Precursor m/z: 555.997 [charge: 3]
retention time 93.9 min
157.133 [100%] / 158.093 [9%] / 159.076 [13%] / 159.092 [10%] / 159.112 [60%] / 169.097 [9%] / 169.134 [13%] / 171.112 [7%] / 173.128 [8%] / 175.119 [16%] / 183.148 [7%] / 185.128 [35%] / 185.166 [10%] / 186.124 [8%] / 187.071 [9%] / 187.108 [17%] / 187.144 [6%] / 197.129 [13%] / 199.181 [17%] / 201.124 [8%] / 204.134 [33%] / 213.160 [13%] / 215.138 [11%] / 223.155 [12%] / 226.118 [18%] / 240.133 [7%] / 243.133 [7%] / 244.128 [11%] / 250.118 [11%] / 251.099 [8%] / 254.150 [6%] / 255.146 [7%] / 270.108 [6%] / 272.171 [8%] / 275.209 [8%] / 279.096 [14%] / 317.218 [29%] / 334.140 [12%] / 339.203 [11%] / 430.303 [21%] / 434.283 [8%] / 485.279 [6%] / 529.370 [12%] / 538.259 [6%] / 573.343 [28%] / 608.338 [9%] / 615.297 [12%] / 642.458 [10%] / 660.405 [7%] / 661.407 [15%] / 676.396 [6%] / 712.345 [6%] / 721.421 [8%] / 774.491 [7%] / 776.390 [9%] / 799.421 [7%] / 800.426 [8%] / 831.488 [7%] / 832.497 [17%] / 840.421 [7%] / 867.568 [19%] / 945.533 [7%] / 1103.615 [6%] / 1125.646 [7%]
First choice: ALIDKEQ[Deamidated]PQLVILGK
P(correct): 0.95
Elemental formula: C76H132N18O23
Monoisotopic mass: 1664.9713 Da
Cleavages seen: 8 of 14
Source protein: Electron transfer flavoprotein subunit beta (etfB, Q1LQF3)
Protein positions: 121-135
Taxon: Cupriavidus metallidurans
Precursor neutral mass: 1664.969 Da
Residues the ladder does not order: A1-L2, I3-K5, E6-Q7, P8-Q9, G14-K15
Matched peaks:
a2 157.133
y3++ 159.112
internal LG 171.112
b2 185.128
internal LV-CO 185.166
y2-H2O 186.124
y2-NH3 187.108
y2 204.134
internal LV 213.160
internal PQ 226.118
internal DK 244.128
y3 317.218
internal PQL 339.203
y4 430.303
y8++ 434.283
y5 529.370
y6 642.458
b7 799.421
y8 867.568
y10 1125.646

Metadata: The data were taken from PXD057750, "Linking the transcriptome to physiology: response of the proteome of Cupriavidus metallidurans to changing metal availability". Sample origin: Cupriavidus metallidurans CH34. Conditions of this sample: medium: Tris-buffered mineral salt medium with sodium gluconate. Digestion protease: trypsin. Instrument = Orbitrap Exploris 480; fragmentation = HCD.